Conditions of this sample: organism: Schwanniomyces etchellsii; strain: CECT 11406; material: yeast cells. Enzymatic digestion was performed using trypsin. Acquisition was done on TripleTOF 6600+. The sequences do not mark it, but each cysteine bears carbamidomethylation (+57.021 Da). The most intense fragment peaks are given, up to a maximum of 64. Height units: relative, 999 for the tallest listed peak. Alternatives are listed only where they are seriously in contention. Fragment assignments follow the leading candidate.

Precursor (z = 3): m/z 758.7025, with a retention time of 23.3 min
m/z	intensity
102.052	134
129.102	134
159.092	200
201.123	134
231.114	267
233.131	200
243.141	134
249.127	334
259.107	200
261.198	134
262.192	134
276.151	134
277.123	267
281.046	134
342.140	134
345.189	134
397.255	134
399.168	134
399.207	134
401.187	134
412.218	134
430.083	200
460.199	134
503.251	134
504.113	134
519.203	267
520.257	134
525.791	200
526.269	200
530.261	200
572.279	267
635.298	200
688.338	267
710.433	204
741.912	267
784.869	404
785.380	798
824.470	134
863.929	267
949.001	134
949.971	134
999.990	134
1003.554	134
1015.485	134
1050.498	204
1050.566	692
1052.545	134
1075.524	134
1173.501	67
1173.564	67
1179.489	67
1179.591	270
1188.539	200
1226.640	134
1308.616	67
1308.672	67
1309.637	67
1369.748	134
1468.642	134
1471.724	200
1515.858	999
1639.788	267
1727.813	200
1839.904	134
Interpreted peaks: 397.255 y3, 710.433 y6, 824.470 y7, 1050.566 y9, 525.791 y9^2, 1179.591 y10, 1308.672 y11, 1471.724 y12, 784.869 y13^2, 1639.788 y14, 863.929 y15^2, 1839.904 y16, 277.123 b2, 635.298 b6, 129.102 y1-H2O, 259.107 b2-H2O, 530.261 b5-H2O, 688.338 b7-H2O, 785.380 b8-H2O, 249.127 a2, 201.123 IS internal
Best hit: EFTGISAPYEEPENAEIHLK (confident, 99%)
PTMs: none | Theoretical neutral mass: 2273.0852 Da | Precursor mass error: +0.2 ppm | Explained intensity: 43% | Bond coverage: 12 of 19